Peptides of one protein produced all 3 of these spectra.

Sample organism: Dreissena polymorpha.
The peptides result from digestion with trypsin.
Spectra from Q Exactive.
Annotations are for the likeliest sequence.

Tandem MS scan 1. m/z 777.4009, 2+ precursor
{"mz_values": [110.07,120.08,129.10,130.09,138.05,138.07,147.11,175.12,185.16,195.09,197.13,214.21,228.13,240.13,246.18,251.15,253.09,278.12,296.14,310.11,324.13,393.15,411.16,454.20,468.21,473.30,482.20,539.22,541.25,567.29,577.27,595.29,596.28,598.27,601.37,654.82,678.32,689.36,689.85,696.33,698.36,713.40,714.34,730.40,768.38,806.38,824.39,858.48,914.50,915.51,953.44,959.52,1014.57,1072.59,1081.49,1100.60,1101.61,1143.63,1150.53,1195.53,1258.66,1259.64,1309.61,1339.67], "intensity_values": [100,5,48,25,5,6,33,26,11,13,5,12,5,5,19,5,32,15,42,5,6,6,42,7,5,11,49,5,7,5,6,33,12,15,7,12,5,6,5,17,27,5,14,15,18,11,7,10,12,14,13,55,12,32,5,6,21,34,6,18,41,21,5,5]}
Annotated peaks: 147.11 (y1 +K), 246.18 (y2 +V), 473.30 (y4 +NL), 601.37 (y5 +Q), 730.40 (y6 +E), 959.52 (y8 +TQ), 1072.59 (y9 +L), 1143.63 (y10 +A), 1258.66 (y11 +D), 698.36 (y12²⁺ +H), 296.14 (b3 +TGH), 411.16 (b4 +D), 482.20 (b5 +A), 595.29 (b6 +L), 696.33 (b7 +T), 824.39 (b8 +Q), 953.44 (b9 +E), 1081.49 (b10 +Q), 541.25 (b10²⁺), 1195.53 (b11 +N), 598.27 (b11²⁺), 654.82 (b12²⁺ +L), 129.10 (y1-H2O), 130.09 (y1-NH3), 689.36 (y12-H2O²⁺), 689.85 (y12-NH3²⁺), 278.12 (b3-H2O), 393.15 (b4-H2O), 577.27 (b6-H2O), 678.32 (b7-H2O), 806.38 (b8-H2O), 468.21 (b9-H2O²⁺), 454.20 (a5), 567.29 (a6), 195.09 (int(GH)), 228.13 (int(NL)), 253.09 (int(HD)), 310.11 (int(GHD)), 324.13 (int(HDA)), 110.07 (immonium H)
Peptide: TGHDALTQEQNLVK
Certainty: confident

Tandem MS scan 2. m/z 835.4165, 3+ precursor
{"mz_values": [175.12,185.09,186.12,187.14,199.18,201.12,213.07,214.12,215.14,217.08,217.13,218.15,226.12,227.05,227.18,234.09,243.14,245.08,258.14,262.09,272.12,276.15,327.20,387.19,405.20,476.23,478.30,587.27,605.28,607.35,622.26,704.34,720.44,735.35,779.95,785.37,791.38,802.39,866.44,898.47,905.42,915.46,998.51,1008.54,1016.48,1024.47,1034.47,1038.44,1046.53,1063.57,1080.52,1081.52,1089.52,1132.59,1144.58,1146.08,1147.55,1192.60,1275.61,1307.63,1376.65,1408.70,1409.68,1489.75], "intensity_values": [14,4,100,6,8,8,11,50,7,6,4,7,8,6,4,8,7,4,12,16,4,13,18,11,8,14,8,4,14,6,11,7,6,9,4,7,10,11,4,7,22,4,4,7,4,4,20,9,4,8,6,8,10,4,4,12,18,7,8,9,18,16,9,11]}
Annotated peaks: 276.15 (y2 +EK), 405.20 (y3 +E), 476.23 (y4 +A), 605.28 (y5 +E), 704.34 (y6 +V), 791.38 (y7 +S), 905.42 (y8 +N), 1034.47 (y9 +E), 1147.55 (y10 +L), 1275.61 (y11 +Q), 1376.65 (y12 +T), 1489.75 (y13 +L), 866.44 (y15²⁺ +NK), 1089.52 (y19²⁺), 1146.08 (y20²⁺ +L), 214.12 (b2 +NV), 327.20 (b3 +L), 258.14 (y2-H2O), 387.19 (y3-H2O), 587.27 (y5-H2O), 1080.52 (y19-H2O²⁺), 186.12 (a2), 187.14 (int(LT-CO)), 201.12 (int(LS)), 215.14 (int(LT)), 217.08 (int(SE)), 243.14 (int(NK))
Peptide: NVLSETENKLTQLENSVEAEEK
Certainty: confident

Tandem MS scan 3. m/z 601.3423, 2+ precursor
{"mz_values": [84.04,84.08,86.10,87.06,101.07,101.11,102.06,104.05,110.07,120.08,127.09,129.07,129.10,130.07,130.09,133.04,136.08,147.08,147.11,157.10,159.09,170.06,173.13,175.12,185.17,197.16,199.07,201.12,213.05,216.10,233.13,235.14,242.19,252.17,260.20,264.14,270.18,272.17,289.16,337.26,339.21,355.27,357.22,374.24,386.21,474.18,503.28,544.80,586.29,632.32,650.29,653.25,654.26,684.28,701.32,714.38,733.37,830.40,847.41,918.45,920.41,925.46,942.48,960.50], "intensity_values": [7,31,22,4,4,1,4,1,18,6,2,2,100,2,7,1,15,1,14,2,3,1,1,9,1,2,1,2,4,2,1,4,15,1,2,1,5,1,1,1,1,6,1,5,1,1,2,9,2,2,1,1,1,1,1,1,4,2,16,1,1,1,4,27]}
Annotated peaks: 147.11 (y1 +K), 260.20 (y2 +L), 374.24 (y3 +N), 503.28 (y4 +E), 632.32 (y5 +E), 733.37 (y6 +T), 847.41 (y7 +N), 960.50 (y8 +I), 544.80 (y9²⁺ +K), 242.19 (b2 +LK), 355.27 (b3 +I), 942.48 (b8), 129.10 (y1-H2O), 130.09 (y1-NH3), 357.22 (y3-NH3), 830.40 (y7-NH3), 337.26 (b3-H2O), 925.46 (b8-NH3), 474.18 (int(NTEE)), 84.04 (immonium E-H2O), 84.08 (immonium K-NH3), 86.10 (immonium L/I), 87.06 (immonium N), 101.11 (immonium K), 102.06 (immonium E)
Peptide: LKINTEENLK
Certainty: confident

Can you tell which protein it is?
Uncharacterized protein (DPMN_088340, A0A9D4QX75).

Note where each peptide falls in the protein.
LKINTEENLK (486-495), NVLSETENKLTQLENSVEAEEK (750-771), TGHDALTQEQNLVK (890-903).

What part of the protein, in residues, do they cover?
Coverage: 46 of 955 residues, 5%.